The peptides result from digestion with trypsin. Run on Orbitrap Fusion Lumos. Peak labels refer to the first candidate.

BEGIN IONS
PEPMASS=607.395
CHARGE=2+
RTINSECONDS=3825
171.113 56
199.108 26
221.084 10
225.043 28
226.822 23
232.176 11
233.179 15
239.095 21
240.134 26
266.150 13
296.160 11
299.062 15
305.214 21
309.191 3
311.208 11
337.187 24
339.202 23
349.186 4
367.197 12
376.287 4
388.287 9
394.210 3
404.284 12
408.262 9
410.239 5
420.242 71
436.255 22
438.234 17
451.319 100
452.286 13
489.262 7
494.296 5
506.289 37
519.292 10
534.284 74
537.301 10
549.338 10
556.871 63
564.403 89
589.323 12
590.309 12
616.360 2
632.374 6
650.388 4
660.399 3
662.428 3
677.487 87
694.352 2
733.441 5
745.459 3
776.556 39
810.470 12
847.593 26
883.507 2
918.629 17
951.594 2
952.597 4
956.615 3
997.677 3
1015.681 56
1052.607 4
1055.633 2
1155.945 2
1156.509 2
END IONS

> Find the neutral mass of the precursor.
With 1.00728 as the proton mass, (m/z − 1.00728) × 2 = 1212.775 Da.

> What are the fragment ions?
ion	m/z
y1+	451.319
y2+	564.403
y3+	677.487
y4+	776.556
y5+	847.593
y6+	918.629
y7+	1015.681
y8++	556.871
b2+	199.108
b3+	296.160
b4+	367.197
b5+	438.234
b6+	537.301
b7+	650.388
b4-H2O+	349.186
b6-H2O+	519.292
b7-H2O+	632.374
b8-H2O+	745.459
a2+	171.113
a4+	339.202
a5+	410.239
int(PAA)	240.134
int(PPA)	266.150
int(PPAA)	337.187
int(PPAAV)	436.255
int(PAAVL)	452.286
int(PPAAVL)	549.338
tag ion	305.214

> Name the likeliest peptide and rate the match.
1) TPPAAVLLK[+304.2071], 0.99

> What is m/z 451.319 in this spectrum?
Ion: y1+. m/z: 451.319. Corresponds to the last residue (K), charge 1+.

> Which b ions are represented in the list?
b2, b3, b4, b5, b6 and b7.